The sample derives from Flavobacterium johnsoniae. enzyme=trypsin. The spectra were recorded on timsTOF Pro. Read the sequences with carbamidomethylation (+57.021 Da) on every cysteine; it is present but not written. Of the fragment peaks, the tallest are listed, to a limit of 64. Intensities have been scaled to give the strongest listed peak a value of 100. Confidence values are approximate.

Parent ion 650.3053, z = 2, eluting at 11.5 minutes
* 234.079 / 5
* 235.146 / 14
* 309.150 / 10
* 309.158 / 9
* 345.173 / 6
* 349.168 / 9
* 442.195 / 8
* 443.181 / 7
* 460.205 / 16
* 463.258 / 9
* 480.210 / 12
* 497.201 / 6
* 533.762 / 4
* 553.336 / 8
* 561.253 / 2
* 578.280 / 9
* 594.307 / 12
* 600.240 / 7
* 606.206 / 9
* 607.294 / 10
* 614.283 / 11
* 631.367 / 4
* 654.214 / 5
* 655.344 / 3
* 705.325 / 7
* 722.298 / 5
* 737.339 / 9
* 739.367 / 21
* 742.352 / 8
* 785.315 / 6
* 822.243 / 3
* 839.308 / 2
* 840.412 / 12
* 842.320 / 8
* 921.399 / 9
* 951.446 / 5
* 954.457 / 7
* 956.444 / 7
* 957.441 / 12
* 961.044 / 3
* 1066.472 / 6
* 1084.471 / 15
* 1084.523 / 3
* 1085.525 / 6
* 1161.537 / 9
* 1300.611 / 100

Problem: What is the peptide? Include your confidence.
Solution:
- SKEN[+0.9840]TYNLDSK	strong

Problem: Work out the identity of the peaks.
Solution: {"739.37": "y6", "460.21": "b4", "1084.47": "y9", "840.41": "y7", "349.17": "y3", "442.20": "b4-H2O", "443.18": "b4-NH3", "345.17": "b3", "1066.47": "b9", "951.45": "b8", "561.25": "b5"}

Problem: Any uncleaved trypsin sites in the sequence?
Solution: 1, after K2.

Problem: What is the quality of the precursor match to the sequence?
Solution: -2.3 ppm, based on a calculated m/z of 650.3068.